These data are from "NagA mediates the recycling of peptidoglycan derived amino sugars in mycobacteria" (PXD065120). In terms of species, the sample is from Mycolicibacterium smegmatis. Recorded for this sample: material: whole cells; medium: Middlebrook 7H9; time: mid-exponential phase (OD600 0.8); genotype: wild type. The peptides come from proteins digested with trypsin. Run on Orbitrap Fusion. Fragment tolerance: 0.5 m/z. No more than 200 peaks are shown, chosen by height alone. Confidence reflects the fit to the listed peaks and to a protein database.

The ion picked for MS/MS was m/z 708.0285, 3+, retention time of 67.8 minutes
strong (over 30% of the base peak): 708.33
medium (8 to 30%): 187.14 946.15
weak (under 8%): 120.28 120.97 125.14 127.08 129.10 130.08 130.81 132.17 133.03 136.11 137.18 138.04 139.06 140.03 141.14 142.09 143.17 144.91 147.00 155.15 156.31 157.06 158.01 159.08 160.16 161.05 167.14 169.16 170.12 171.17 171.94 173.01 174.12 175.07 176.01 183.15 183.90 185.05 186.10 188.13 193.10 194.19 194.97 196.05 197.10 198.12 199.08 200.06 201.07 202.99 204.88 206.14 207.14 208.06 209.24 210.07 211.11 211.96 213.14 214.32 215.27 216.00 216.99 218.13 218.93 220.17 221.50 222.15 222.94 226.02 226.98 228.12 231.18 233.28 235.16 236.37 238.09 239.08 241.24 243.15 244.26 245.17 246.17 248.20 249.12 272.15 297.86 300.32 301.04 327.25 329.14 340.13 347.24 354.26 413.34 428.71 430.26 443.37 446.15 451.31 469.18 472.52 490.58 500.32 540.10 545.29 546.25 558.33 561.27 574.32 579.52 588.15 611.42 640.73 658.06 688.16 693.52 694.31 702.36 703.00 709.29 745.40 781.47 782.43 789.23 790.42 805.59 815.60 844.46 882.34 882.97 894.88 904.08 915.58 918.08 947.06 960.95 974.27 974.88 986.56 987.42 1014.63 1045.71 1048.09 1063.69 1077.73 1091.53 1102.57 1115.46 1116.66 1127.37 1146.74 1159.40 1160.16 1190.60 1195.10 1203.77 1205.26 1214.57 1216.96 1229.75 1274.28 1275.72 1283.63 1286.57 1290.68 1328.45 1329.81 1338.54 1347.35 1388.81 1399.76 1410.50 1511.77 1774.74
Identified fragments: 157.06 y1-H2O; 175.07 y1; 187.14 a2; 197.10 b2-H2O; 215.27 b2; 272.15 b3; 430.26 y4; 451.31 b8(2+); 561.27 y5; 579.52 y14(3+); 611.42 y10(2+); 702.36 precursor-H2O(3+); 745.40 a7; 781.47 b13(2+); 790.42 y13(2+); 882.34 b15(2+); 918.08 b16(2+); 1014.63 b9; 1091.53 y9-NH3
What it could be:
1. TLGDRETQLFREDMAALR, 99%
Neutral mass: 2121.064 Da; Stretches of unproven order: T1-L2, E6-Q8, F10-D13